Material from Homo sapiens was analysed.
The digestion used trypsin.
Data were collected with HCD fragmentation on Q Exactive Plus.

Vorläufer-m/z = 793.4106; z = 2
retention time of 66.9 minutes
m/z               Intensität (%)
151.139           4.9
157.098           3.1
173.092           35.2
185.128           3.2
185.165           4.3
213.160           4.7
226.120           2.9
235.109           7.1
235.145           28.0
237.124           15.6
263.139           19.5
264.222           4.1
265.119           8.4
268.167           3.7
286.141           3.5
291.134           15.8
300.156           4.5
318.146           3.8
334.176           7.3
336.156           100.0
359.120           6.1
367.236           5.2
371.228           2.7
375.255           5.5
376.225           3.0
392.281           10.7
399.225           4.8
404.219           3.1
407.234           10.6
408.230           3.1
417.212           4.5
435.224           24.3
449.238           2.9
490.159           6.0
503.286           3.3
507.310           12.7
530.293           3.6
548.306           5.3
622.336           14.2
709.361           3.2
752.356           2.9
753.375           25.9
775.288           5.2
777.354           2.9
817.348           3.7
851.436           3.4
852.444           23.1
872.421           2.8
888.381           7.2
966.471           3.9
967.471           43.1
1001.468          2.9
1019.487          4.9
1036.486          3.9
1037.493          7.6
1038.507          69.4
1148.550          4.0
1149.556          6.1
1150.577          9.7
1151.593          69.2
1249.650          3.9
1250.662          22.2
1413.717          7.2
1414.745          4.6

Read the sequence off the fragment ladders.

The precursor at m/z 793.4106 with charge 2+ has a neutral mass of 1584.807 Da.

y ions in order from the C-terminus, measured from water plus a proton (19.018):
y1 151.139: +132.121 = K(+4.03)
y2 264.222: +113.083 = L/I
y3 392.281: +128.059 = Q
y4 507.310: +115.029 = D
y5 622.336: +115.026 = D
y6 753.375: +131.039 = M
y7 852.444: +99.069 = V
y8 967.471: +115.027 = D
y9 1038.507: +71.036 = A
y10 1151.593: +113.086 = L/I
y11 1250.662: +99.069 = V
y12 1413.717: +163.055 = Y
Gap between the last y ion and the whole peptide (MH+): 172.10 = maybe A + T; order not shown

From the N-terminus, the b series, with one proton (1.007) as its origin:
b2 173.092: +172.085 = maybe A + T; order not shown
b3 336.156: +163.064 = Y
b4 435.224: +99.068 = V
b5 548.306: +113.082 = L/I

So far the sequence reads [172.085 Da]YVLADVMDDQLK(+4), with masses in place of the unread parts. L = Leu or Ile.

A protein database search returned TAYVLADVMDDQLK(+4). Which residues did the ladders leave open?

The gap of 172.085 is TA, calculated 172.085.
The whole peptide comes to 1584.801 Da, against 1584.807 measured.

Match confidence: 0.99
Ion assignments:
151.139,y1
173.092,b2
185.128,int(LA)
185.165,int(VL-CO)
213.160,int(VL)
235.109,int(AY)
235.145,int(YV-CO)
263.139,int(YV)
264.222,y2
286.141,int(ADV)
300.156,int(LAD)
318.146,b3-H2O
334.176,int(AYV)
336.156,b3
359.120,int(DDQ)
375.255,y3-NH3
376.225,int(YVL)
392.281,y3
399.225,int(VLAD)
417.212,b4-H2O
435.224,b4
490.159,int(MDDQ)
507.310,y4
530.293,b5-H2O
548.306,b5
622.336,y5
753.375,y6
852.444,y7
967.471,y8
1038.507,y9
1151.593,y10
1250.662,y11
1413.717,y12